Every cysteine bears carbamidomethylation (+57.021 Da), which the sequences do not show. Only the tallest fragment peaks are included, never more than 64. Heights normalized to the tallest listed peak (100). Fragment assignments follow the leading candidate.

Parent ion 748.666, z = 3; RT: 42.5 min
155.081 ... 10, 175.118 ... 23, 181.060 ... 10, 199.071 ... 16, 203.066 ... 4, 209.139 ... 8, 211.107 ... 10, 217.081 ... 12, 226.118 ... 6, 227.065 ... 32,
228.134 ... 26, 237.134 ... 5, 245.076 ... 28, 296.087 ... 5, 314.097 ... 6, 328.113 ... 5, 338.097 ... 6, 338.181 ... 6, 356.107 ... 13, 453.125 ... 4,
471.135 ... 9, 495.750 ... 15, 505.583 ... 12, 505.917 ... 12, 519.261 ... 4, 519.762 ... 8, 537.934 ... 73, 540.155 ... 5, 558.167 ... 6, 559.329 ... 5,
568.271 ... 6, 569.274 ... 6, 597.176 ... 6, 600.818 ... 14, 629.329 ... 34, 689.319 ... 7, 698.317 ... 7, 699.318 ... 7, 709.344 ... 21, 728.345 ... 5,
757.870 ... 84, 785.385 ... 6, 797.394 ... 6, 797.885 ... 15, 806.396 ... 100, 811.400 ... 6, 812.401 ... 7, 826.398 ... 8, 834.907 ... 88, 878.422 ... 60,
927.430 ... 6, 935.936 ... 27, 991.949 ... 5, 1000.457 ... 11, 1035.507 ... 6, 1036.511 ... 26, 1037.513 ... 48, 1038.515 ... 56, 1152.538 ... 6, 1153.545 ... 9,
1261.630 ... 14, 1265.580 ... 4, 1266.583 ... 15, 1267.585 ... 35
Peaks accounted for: GP internal (155.08); y1 (175.12); DS internal (203.07); a2 (217.08); b2-H2O (227.07); b2 (245.08); b3-H2O (356.11); b4-H2O (471.14); y8 2+ (495.75); b5-H2O (558.17); y4 (559.33); y10 2+ (600.82); y11 2+ (629.33); y12 2+ (709.34); y13 2+ (757.87); y6-NH3 (785.39); y14-H2O 2+ (797.39); y14-NH3 2+ (797.89); y14 2+ (806.40); y15-NH3 2+ (826.40); y15 2+ (834.91); y16 2+ (878.42); y17-NH3 2+ (927.43); y17 2+ (935.94); y18-NH3 2+ (991.95); y18 2+ (1000.46)
Sequence: EDEDSGPPCGPISTNERVER (high)
Modifications: only the fixed ones; Formula: C89H142N28O38S; Monoisotopic mass: 2242.9761 Da; Intensity explained: 56%; Backbone bonds with an ion: 12 of 19; Protein match: Proteasome activator complex subunit 1 (PSME1, A0A671VJV3); Protein positions: 118-137; Residues the ladder does not order: E1-D2, P11-I12, S13-E16, R17-E19

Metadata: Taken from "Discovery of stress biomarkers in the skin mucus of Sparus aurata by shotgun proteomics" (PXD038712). The sample was prepared from Sparus aurata. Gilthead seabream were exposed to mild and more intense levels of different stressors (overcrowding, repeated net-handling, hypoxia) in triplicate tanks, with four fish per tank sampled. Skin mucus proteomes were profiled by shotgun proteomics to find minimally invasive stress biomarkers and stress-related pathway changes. Sample conditions: material: skin mucus; treatment: hypoxia. The peptides come from proteins digested with trypsin. MS instrument: Q Exactive.